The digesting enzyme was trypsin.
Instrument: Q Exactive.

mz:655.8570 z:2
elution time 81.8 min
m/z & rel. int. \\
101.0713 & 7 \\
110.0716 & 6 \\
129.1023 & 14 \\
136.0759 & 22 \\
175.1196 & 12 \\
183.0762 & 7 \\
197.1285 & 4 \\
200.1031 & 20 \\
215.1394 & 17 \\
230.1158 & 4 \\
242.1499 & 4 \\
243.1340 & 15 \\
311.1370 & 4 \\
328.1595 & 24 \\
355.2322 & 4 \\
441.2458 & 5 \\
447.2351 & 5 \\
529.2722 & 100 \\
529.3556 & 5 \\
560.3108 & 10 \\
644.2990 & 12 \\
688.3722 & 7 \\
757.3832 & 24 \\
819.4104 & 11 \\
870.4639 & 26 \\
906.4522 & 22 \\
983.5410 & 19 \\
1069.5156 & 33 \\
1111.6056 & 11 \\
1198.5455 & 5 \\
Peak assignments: y1 +R 175.1196, y4 +PQE 529.2722, y5 +D 644.2990, y6 +L 757.3832, y7 +L 870.4639, y8 +L 983.5410, y9 +Q 1111.6056, b2 +AQ 200.1031, b3 +Q 328.1595, b4 +L 441.2458, b2-NH3 183.0762, b3-NH3 311.1370, int QL 242.1499, int QLL 355.2322, immonium Q 101.0713
Top hit: AQQLLLDPQER (secure, 99%)
Mods: none
Calculated monoisotopic mass: 1309.6990 Da
Precursor mass error: +0.3 ppm
Matched intensity: 61%
Cleavages seen: 7 of 10
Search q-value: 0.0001
Probably mixed in: IEYSMQLNASR, charge 2, m/z 656.32; its peaks: b2 243.1340, y5 560.3108, y6 688.3722, y7 819.4104, y10 1198.5455